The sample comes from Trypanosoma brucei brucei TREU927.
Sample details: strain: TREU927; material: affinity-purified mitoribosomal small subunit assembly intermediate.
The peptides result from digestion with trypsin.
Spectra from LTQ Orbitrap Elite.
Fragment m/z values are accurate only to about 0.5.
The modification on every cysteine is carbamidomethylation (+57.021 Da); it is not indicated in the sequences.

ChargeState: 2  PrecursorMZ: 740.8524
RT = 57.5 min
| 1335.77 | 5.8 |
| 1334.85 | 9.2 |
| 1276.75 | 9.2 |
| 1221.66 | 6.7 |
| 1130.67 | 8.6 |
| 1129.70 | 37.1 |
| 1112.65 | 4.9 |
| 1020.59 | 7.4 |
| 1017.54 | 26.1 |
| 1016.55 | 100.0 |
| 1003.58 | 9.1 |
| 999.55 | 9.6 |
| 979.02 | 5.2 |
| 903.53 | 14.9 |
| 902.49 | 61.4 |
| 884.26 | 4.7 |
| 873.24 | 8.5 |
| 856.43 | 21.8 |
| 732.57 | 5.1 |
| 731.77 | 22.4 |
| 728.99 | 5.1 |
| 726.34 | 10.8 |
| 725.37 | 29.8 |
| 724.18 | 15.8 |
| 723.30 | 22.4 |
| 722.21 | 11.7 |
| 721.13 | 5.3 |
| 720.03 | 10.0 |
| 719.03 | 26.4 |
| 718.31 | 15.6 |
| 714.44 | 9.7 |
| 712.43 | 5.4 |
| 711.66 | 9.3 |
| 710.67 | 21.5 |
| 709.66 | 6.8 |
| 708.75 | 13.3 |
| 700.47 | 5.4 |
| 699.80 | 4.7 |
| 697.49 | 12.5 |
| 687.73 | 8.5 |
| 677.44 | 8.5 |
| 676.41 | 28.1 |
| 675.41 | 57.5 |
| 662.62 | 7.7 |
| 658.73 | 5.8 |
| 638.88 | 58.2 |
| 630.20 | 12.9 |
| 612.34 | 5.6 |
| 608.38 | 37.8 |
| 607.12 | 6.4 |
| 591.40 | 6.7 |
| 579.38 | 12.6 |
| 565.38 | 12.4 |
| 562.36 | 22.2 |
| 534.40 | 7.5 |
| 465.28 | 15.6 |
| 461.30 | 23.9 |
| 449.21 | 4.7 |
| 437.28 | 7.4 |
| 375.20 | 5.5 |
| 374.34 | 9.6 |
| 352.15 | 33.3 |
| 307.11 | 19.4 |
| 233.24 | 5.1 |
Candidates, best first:
* GFFLNYMM[+15.9949]SNLK, 99%
Molecular formula: C68H101N15O18S2
Precursor error: +0.8 ppm
Matched intensity: 59%
Backbone bonds with an ion: 8 of 11
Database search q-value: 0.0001
Residues whose order the peaks leave open: G1-F2, Y6-M7, L11-K12
Fragment annotation:
| 1335.77 | 5.8 | <unassigned>
| 1334.85 | 9.2 | <unassigned>
| 1276.75 | 9.2 | <y10>
| 1221.66 | 6.7 | <b10>
| 1130.67 | 8.6 | <y9 iso1>
| 1129.70 | 37.1 | <y9>
| 1112.65 | 4.9 | <y9-NH3>
| 1020.59 | 7.4 | <b8>
| 1017.54 | 26.1 | <y8 iso1>
| 1016.55 | 100.0 | <y8>
| 1003.58 | 9.1 | <unassigned>
| 999.55 | 9.6 | <y8-NH3>
| 979.02 | 5.2 | <unassigned>
| 903.53 | 14.9 | <y7 iso1>
| 902.49 | 61.4 | <y7>
| 884.26 | 4.7 | <unassigned>
| 873.24 | 8.5 | <unassigned>
| 856.43 | 21.8 | <b7-NH3>
| 732.57 | 5.1 | <unassigned>
| 731.77 | 22.4 | <prec-H2O++>
| 728.99 | 5.1 | <unassigned>
| 726.34 | 10.8 | <b6-NH3 iso1>
| 725.37 | 29.8 | <b6-NH3>
| 724.18 | 15.8 | <unassigned>
| 723.30 | 22.4 | <unassigned>
| 722.21 | 11.7 | <unassigned>
| 721.13 | 5.3 | <unassigned>
| 720.03 | 10.0 | <unassigned>
| 719.03 | 26.4 | <unassigned>
| 718.31 | 15.6 | <unassigned>
| 714.44 | 9.7 | <a6>
| 712.43 | 5.4 | <unassigned>
| 711.66 | 9.3 | <unassigned>
| 710.67 | 21.5 | <unassigned>
| 709.66 | 6.8 | <unassigned>
| 708.75 | 13.3 | <unassigned>
| 700.47 | 5.4 | <unassigned>
| 699.80 | 4.7 | <unassigned>
| 697.49 | 12.5 | <unassigned>
| 687.73 | 8.5 | <unassigned>
| 677.44 | 8.5 | <unassigned>
| 676.41 | 28.1 | <unassigned>
| 675.41 | 57.5 | <unassigned>
| 662.62 | 7.7 | <unassigned>
| 658.73 | 5.8 | <unassigned>
| 638.88 | 58.2 | <y10++>
| 630.20 | 12.9 | <unassigned>
| 612.34 | 5.6 | <unassigned>
| 608.38 | 37.8 | <y5>
| 607.12 | 6.4 | <unassigned>
| 591.40 | 6.7 | <y5-NH3>
| 579.38 | 12.6 | <b5>
| 565.38 | 12.4 | <y9++>
| 562.36 | 22.2 | <b5-NH3>
| 534.40 | 7.5 | <unassigned>
| 465.28 | 15.6 | <b4>
| 461.30 | 23.9 | <y4>
| 449.21 | 4.7 | <unassigned>
| 437.28 | 7.4 | <a4>
| 375.20 | 5.5 | <unassigned>
| 374.34 | 9.6 | <y3>
| 352.15 | 33.3 | <b3>
| 307.11 | 19.4 | <unassigned>
| 233.24 | 5.1 | <unassigned>